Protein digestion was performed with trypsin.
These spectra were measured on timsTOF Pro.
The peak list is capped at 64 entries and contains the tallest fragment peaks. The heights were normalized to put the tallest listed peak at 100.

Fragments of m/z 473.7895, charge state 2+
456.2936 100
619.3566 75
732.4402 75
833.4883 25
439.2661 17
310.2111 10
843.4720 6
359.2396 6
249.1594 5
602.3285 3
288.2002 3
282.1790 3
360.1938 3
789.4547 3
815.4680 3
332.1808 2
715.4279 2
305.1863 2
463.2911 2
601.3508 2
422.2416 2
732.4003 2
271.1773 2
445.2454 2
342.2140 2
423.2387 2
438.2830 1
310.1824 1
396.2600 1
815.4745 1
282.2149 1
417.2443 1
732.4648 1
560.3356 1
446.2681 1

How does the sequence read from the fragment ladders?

Precursor at m/z 473.7895 and 2+, hence neutral mass 945.564 Da.

The y-ion series, read from the C-terminus, with a start of 19.018 (water plus a proton):
y2 288.2002: +269.1824 = a mass that would fit L/I + R
y3 359.2396: +71.0394 = A
y4 456.2936: +97.0540 = P
y5 619.3566: +163.0630 = Y
y6 732.4402: +113.0836 = L/I
y7 833.4883: +101.0481 = T
MH+ exceeds the last y ion by 113.08, corresponding to L/I

Result: LTLYPA<gap 269.1824>, incomplete where a mass is shown. Read L as L or I.

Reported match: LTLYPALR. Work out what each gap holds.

- LR: calculated 269.185, observed 269.1824
Peptide mass: 945.565 Da (calculated).

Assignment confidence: 99%
Annotation: 271.1773 y2-NH3; 282.1790 internal-PAL; 288.2002 y2; 310.1824 y5²⁺; 310.2111 b3-H2O; 342.2140 y3-NH3; 359.2396 y3; 417.2443 y7²⁺; 438.2830 y4-H2O; 439.2661 y4-NH3; 445.2454 internal-LYPA; 456.2936 y4; 602.3285 y5-NH3; 619.3566 y5; 732.4402 y6; 815.4745 y7-H2O; 833.4883 y7